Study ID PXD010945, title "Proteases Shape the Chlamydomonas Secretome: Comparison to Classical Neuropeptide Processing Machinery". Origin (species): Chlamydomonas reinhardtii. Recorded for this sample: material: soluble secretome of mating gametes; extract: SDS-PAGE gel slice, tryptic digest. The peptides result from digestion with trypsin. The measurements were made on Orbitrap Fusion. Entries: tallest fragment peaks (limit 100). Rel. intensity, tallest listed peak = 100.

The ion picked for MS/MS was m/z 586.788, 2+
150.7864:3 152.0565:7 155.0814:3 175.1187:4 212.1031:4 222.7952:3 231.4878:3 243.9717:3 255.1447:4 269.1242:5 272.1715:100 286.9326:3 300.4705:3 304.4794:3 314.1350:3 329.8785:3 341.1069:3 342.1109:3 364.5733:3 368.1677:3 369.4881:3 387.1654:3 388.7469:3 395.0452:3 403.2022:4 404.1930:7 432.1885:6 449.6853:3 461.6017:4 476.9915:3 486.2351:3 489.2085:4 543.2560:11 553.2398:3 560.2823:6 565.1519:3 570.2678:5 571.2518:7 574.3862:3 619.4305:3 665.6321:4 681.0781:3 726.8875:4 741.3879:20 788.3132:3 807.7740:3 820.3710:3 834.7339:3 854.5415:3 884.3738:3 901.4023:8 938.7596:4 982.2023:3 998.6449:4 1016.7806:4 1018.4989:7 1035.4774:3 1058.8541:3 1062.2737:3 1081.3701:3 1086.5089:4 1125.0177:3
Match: GPNYGVPTDPR
P(correct): 0.99
PTMs: none | Share of listed intensity explained: 53% | Bonds covered: 6 of 10 | Protein match: Sulfatase N-terminal domain-containing protein (CHLRE_04g226550v5, A0A2K3DUP3) | Residues: 224-234 | Precursor neutral mass: 1171.561 Da | Order not fixed by the main ion series: G1-P2, V6-D9
Fragment ions:
175.1187,y1
272.1715,y2
741.3879,y7
1018.4989,y9
155.0814,b2
269.1242,b3
432.1885,b4
489.2085,b5
901.4023,b9
255.1447,y2-NH3
570.2678,b6-H2O
571.2518,b6-NH3
884.3738,b9-NH3
404.1930,a4
212.1031,int. PN
314.1350,int. PTD